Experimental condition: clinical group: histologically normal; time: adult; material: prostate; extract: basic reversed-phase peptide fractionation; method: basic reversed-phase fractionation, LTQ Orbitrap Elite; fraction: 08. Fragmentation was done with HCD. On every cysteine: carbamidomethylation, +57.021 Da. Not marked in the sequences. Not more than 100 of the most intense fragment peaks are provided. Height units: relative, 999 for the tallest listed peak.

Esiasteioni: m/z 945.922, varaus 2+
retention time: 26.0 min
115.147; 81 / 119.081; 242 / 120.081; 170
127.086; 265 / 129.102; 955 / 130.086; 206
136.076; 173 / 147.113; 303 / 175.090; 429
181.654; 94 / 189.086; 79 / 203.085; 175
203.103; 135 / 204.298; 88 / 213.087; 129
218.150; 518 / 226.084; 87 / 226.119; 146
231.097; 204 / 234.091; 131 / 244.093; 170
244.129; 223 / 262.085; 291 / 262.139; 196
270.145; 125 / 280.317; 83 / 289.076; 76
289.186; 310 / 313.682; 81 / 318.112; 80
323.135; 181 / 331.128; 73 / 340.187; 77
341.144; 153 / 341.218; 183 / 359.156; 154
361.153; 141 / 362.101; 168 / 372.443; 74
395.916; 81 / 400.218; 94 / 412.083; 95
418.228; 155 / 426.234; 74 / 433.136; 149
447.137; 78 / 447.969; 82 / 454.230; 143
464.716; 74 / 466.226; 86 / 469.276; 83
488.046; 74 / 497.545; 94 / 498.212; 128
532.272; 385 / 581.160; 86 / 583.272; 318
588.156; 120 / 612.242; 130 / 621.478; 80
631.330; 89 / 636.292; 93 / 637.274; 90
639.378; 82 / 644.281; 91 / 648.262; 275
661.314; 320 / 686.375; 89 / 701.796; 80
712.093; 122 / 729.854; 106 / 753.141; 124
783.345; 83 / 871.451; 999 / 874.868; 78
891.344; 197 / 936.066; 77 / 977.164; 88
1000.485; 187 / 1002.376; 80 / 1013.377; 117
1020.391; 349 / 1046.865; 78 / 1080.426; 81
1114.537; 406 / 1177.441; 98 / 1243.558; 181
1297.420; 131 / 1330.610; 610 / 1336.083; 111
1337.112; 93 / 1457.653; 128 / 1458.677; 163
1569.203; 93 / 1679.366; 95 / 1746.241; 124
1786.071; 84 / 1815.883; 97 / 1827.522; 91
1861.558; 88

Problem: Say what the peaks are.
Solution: 147.11 is y1 +K | 218.15 is y2 +A | 289.19 is y3 +A | 418.23 is y4 +E | 532.27 is y5 +N | 661.31 is y6 +E | 871.45 is y8 +PI | 1000.49 is y9 +E | 1114.54 is y10 +N | 1330.61 is y12 +SE | 729.85 is y13++ +K | 203.09 is b2 +AM | 318.11 is b3 +D | 433.14 is b4 +D | 648.26 is b6 +KS | 891.34 is b8 +EN | 1020.39 is b9 +E | 129.10 is y1-H2O | 130.09 is y1-NH3 | 400.22 is y4-H2O | 644.28 is y6-NH3 | 1002.38 is b9-H2O | 175.09 is a2 | 323.14 is int(NEP-H2O) | 340.19 is int(EPI) | 341.14 is int(NEP) | 359.16 is int(DDK) | 362.10 is int(MDD) | 454.23 is int(NEPI) | 583.27 is int(PIENE)

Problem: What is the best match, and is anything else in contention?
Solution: AMDDKSENEPIENEAAK, 99%